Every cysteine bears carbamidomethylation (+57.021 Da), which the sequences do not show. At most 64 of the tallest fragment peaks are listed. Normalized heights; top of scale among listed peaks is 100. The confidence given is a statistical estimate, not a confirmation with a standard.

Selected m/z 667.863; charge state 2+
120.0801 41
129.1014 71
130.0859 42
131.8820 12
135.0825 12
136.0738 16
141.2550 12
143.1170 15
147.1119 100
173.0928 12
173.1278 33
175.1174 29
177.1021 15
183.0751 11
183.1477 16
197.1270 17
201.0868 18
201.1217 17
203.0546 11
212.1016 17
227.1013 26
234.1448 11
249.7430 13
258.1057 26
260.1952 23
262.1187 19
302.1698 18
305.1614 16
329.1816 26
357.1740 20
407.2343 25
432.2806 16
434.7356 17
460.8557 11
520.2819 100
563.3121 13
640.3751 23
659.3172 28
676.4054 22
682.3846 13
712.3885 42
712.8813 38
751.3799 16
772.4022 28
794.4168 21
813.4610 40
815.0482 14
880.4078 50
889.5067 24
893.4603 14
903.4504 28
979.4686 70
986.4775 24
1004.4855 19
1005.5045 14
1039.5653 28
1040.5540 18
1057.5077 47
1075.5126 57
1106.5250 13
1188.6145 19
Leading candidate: [Gln->pyro-Glu]-QLAPEHLMTAIK
Match confidence: almost certain, 99%
PTMs: cyclisation to pyroglutamate on the N-terminus | Elemental formula: C60H99N15O17S | Matched intensity: 49% | Backbone bonds with an ion: 8 of 11 | From protein: Exportin-2 (xpo-2, Q965V4) | Order not shown by the fragments: Q1-A3, P4-E5
Peak labels: 129.1014 -> y1-H2O, 130.0859 -> y1-NH3, 147.1119 -> y1, 173.0928 -> TA internal, 197.1270 -> a2, 227.1013 -> PE internal, 260.1952 -> y2, 407.2343 -> y7^2, 432.2806 -> y4, 520.2819 -> y9^2, 563.3121 -> y5, 659.3172 -> b6, 676.4054 -> y6, 772.4022 -> b7, 813.4610 -> y7, 903.4504 -> b8, 986.4775 -> b9-H2O, 1004.4855 -> b9, 1039.5653 -> y9, 1057.5077 -> b10-H2O, 1075.5126 -> b10, 1188.6145 -> b11

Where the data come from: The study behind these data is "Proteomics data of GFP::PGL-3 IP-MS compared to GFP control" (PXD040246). The sample was prepared from Caenorhabditis elegans. Sample details: material: embryos; treatment: heat stress (26 °C); extract: GFP-Trap immunoprecipitation. The peptides result from digestion with trypsin. Mass spectrometer: Orbitrap Exploris 480. Fragmentation method: HCD.